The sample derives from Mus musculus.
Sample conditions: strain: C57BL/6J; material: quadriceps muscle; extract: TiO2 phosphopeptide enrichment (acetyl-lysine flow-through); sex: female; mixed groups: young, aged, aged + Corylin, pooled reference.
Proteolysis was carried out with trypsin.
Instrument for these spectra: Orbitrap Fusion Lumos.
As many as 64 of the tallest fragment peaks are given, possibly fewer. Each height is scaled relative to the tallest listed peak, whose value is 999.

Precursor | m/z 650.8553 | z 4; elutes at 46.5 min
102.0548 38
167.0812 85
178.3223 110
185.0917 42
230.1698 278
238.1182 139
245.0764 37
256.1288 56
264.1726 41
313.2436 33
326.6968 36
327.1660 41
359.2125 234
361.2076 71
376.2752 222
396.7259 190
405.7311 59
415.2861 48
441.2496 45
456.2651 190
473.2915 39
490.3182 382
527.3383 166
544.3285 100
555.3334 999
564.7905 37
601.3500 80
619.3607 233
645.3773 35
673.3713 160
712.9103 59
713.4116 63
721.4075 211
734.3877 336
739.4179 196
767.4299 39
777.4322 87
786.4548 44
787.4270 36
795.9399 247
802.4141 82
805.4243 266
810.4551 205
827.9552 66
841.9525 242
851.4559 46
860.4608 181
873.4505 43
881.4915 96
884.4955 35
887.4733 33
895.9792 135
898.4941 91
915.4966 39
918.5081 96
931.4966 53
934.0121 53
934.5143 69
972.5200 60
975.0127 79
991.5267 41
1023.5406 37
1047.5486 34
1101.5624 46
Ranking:
- [TMT6plex]-EPVPSAAEGK[TMT6plex]EELADENK[TMT6plex]: firm
Mods: a TMT 6/10/11-plex tag on the N-terminus, a TMT 6/10/11-plex tag on K10 and a TMT 6/10/11-plex tag on K18
Formula: C104[13C]12H189N24[15N]3O39
Error: -1.1 ppm
Matched intensity: 86%
Bond coverage: 17 of 17
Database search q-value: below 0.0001
Protein match: Caveolae-associated protein 2 (Cavin2, Q63918)
Neutral mass: 2599.392 Da
Fragment annotation:
- Imm-E, 102.05
- internal PS-H2O, 167.08
- internal PS, 185.09
- tag ion, 230.17
- internal PSA-H2O, 238.12
- internal DE, 245.08
- internal PSA, 256.13
- internal PSAA, 327.17
- b1, 359.21
- y1, 376.28
- internal GK[TMT6plex], 415.29
- b2, 456.27
- y2-NH3, 473.29
- y2, 490.32
- a3, 527.34
- internal EGK[TMT6plex], 544.33
- b3, 555.33
- y3-H2O, 601.35
- y3, 619.36
- internal EGK[TMT6plex]E, 673.37
- b10²⁺, 712.91
- b10²⁺ 13C, 713.41
- b5-H2O, 721.41
- y4, 734.39
- b5, 739.42
- y9²⁺, 767.43
- b11²⁺, 777.43
- y10²⁺, 795.94
- y5, 805.42
- b6, 810.46
- b12²⁺, 841.95
- y11-H2O²⁺, 851.46
- y11²⁺, 860.46
- b7, 881.49
- y12-NH3²⁺, 887.47
- y12²⁺, 895.98
- b13²⁺, 898.49
- y6, 918.51
- y13²⁺, 931.50
- b14²⁺, 934.01
- b14²⁺ 13C, 934.51
- y14²⁺, 975.01
- b15²⁺, 991.53
- y15²⁺, 1023.54
- y7, 1047.55